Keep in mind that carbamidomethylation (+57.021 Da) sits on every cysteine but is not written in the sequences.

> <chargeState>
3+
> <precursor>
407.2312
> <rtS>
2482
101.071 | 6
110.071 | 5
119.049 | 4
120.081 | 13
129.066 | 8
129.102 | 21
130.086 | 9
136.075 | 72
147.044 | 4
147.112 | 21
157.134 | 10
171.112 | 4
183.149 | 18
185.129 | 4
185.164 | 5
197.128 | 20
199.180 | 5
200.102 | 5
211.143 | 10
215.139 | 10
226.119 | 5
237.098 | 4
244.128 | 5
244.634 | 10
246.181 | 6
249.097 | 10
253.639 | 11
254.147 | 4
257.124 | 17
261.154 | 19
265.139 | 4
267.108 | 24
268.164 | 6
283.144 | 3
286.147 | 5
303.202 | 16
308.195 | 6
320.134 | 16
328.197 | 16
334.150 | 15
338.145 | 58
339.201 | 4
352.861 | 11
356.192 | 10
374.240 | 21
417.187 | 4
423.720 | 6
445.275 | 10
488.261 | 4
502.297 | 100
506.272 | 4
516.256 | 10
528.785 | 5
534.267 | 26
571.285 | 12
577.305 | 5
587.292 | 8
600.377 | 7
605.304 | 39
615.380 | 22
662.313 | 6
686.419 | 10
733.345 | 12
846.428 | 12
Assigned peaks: int GA-CO 101.071, imm. H 110.071, int GA 129.066, y1-H2O 129.102, y1-NH3 130.086, y1 147.112, int AL-CO 157.134, int VA 171.112, int AL 185.129, int PV 197.128, int GAA 200.102, y2 246.181, b2-H2O 249.097, int GAAG 257.124, b2 267.108, int APV 268.164, y3 303.202, y7^2 308.195, b3-H2O 320.134, b3 338.145, int APVA 339.201, y4 374.240, b4-H2O 417.187, y5 445.275, y6 502.297, a5 506.272, b5-H2O 516.256, b5 534.267, a6 577.305, b6-H2O 587.292, b6 605.304, y7 615.380, y8 686.419
Suggested sequence: EHAPVALGAAGVK
Probability: 0.99
Alternative assignments: nothing close
Modified residues: none
Theoretical neutral mass: 1218.6721 Da
Mass error: -0.2 ppm
Matched intensity: 62%
Neutral mass: 1218.672 Da

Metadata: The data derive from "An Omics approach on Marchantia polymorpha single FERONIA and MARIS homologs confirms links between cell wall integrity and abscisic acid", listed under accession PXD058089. Taxonomy: Marchantia polymorpha. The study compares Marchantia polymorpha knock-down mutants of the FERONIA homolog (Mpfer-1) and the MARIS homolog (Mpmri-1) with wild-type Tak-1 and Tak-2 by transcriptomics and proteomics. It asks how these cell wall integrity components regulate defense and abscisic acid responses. Sample conditions: run type: fraction series; material: thallus with rhizoids; pooled conditions: Tak-1, Tak-2, Mpfer-1, Mpmri-1; extract: strong cation exchange fractionation; fraction: SCX fraction 8. For digestion, trypsin was used. Tandem mass spectra were obtained on Q Exactive Plus by means of HCD fragmentation.